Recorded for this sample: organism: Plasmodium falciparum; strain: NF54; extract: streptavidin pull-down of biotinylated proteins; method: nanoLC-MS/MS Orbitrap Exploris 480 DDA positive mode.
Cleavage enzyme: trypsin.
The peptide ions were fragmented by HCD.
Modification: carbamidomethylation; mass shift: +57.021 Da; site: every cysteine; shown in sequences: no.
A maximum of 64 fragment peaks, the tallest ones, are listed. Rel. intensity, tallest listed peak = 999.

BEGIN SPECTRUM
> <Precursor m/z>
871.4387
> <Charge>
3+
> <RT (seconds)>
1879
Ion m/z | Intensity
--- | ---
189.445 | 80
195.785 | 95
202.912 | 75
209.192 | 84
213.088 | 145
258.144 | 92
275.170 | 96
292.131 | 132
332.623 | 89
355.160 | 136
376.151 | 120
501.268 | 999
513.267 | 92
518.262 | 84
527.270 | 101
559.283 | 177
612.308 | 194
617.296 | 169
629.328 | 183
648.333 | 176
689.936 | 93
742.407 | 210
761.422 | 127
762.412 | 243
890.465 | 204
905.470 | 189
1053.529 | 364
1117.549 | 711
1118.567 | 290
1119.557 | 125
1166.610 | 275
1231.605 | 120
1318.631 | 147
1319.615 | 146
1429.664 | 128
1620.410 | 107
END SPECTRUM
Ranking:
#1 YQDKLIEYIQSNPDYIQPEQK | firm
Formula: C118H178N28O39; Theoretical neutral mass: 2611.2806 Da; Precursor error: +5.2 ppm; Bond coverage: 14 of 20; Residues the ladder does not order: Y1-Q2, D3-L5, P13-D14, P18-E19, Q20-K21
Peak identities: 275.170 [y2+], 501.268 [y4+], 629.328 [y5+], 742.407 [y6+], 905.470 [y7+], 1117.549 [y9+], 559.283 [y9++], 1231.605 [y10+], 1318.631 [y11+], 292.131 [b2+], 648.333 [b5+], 761.422 [b6+], 890.465 [b7+], 1053.529 [b8+], 527.270 [b8++], 1166.610 [b9+], 258.144 [y2-NH3+], 612.308 [y5-NH3+], 1429.664 [y12-NH3+], 518.262 [b8-H2O++], 213.088 [internal PD], 355.160 [internal QPE], 376.151 [internal PDY], 617.296 [internal PDYIQ]